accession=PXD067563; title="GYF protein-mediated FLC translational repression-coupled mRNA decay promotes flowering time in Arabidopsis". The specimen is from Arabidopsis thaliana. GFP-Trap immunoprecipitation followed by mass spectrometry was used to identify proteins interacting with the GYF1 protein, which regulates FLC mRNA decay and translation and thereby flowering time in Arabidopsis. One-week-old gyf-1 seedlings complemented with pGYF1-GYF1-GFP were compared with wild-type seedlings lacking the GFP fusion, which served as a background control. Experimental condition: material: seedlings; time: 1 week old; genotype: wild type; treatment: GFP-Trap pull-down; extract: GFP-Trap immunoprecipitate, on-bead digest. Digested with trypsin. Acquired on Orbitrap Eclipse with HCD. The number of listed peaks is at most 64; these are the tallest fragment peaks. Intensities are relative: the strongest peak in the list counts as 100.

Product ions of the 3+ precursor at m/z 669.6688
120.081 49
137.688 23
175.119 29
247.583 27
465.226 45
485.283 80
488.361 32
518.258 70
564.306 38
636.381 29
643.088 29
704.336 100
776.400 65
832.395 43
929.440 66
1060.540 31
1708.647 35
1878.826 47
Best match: ILEHALAESNPQWVEDR
Estimated confidence: fairly high
Other contenders: n/a
Modifications: none
Calculated mass: 2005.9858 Da
Precursor error: -0.6 ppm
Intensity explained: 50%
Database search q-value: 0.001
Measured neutral mass: 2005.985 Da
Assigned peaks:
704.336 → y5
518.258 → y4
929.440 → y7
465.226 → y7²⁺
832.395 → y6
564.306 → b5
1060.540 → b10-H2O
175.119 → y1